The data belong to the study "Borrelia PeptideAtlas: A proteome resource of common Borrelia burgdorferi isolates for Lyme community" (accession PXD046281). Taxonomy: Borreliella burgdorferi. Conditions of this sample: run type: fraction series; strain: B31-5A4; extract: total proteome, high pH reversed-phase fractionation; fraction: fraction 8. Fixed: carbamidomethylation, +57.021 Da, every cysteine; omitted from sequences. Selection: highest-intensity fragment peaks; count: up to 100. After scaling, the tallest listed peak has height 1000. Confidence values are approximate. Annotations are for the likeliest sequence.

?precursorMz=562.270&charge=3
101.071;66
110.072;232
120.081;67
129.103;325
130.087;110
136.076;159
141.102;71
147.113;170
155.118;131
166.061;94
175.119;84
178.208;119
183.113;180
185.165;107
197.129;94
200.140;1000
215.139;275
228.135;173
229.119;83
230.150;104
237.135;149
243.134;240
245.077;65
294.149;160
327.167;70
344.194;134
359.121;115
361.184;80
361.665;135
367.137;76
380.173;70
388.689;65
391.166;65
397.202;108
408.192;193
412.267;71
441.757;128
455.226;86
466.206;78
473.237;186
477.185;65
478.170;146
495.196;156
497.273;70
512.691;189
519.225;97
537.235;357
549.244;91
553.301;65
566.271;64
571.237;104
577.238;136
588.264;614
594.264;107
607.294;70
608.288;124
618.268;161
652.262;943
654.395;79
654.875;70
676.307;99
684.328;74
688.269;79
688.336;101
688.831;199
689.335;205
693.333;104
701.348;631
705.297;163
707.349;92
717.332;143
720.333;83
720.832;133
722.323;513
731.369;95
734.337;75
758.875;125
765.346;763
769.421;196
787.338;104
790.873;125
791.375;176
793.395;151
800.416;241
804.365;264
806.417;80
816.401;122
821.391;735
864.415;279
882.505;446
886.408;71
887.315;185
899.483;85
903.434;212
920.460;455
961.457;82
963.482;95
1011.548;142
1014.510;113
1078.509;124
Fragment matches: Q immonium at 101.07; H immonium at 110.07; y1-H2O at 129.10; y1-NH3 at 130.09; y1 at 147.11; a2 at 200.14; b2 at 228.14; ID internal at 229.12; y2-CH4SO at 230.15; DE internal at 245.08; y2 at 294.15; y3-CH4SO at 344.19; DEN internal at 359.12; b6²⁺ at 361.67; NHD internal at 367.14; QNH internal at 380.17; y3-NH3 at 391.17; y3 at 408.19; NHDV internal at 466.21; y8-H2O²⁺ at 473.24; QNHD internal at 495.20; y4-H2O at 519.23; y4 at 537.24; b10-NH3²⁺ at 566.27; y5-CH4SO at 588.26; b5 at 607.29; y10²⁺ at 608.29; y5 at 652.26; y6-CH4SO at 701.35; b6-NH3 at 705.30; y12-H2O²⁺ at 720.33; y12-NH3²⁺ at 720.83; b6 at 722.32; y6 at 765.35; a7 at 793.40; y7-CH4SO at 800.42; b7-NH3 at 804.37; b7 at 821.39; y7 at 864.42; y8-CH4SO at 899.48; b8-NH3 at 903.43; b8 at 920.46; y8 at 963.48; y9-CH4SO at 1014.51; y9 at 1078.51
Suggested sequence: NLQNHDVVIDENM(+15.99)K
Match confidence: 0.99
Competing matches: none in contention
Modified residues: oxidation on M13; Molecular formula: C69H113N21O26S; Share of listed intensity explained: 62%; Cleavages seen: 11 of 13; Measured neutral mass: 1683.788 Da; Order not fixed by the main ion series: N1-L2, Q3-N4